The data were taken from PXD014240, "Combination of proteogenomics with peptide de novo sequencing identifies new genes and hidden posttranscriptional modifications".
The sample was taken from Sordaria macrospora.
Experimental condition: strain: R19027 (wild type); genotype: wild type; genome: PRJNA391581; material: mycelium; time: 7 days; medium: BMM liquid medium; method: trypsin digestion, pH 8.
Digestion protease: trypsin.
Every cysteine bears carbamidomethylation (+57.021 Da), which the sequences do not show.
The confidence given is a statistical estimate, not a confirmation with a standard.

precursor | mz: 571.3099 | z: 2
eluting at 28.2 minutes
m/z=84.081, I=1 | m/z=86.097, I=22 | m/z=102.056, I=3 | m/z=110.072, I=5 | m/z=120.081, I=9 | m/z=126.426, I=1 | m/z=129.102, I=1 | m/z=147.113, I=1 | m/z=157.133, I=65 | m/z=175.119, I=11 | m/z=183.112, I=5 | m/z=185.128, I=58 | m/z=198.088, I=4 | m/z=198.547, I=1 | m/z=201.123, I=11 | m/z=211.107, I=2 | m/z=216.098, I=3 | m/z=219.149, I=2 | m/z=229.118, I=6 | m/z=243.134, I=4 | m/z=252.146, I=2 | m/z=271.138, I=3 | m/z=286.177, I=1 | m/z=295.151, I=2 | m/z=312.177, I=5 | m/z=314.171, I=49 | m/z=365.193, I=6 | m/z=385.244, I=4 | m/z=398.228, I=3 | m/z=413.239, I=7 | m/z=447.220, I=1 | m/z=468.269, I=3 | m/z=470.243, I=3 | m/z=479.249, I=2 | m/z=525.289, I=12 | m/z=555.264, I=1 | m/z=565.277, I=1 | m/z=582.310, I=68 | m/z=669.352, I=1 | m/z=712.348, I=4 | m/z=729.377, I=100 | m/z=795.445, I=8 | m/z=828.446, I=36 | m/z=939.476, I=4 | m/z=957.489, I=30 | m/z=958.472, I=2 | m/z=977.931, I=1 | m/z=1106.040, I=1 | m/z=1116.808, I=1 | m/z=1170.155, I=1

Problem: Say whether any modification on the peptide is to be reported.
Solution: Modifications to report: none.

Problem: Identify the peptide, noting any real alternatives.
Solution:
1) AIEVFGGGVHR (99%)

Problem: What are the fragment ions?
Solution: 175.12 (y1) | 312.18 (y2) | 468.27 (y4) | 525.29 (y5) | 582.31 (y6) | 729.38 (y7) | 365.19 (y7²⁺) | 828.45 (y8) | 957.49 (y9) | 479.25 (y9²⁺) | 185.13 (b2) | 314.17 (b3) | 413.24 (b4) | 295.15 (y2-NH3) | 712.35 (y7-NH3) | 939.48 (y9-H2O) | 470.24 (y9-H2O²⁺) | 157.13 (a2) | 286.18 (a3) | 385.24 (a4) | 201.12 (EV-CO internal) | 211.11 (EV-H2O internal) | 229.12 (EV internal) | 243.13 (IE internal) | 271.14 (GGGV internal) | 86.10 (Imm-L/I) | 102.06 (Imm-E) | 110.07 (Imm-H) | 120.08 (Imm-F)

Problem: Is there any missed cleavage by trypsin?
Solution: Zero.

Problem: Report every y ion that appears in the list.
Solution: y1, y2, y4, y5, y6, y7, y8 and y9.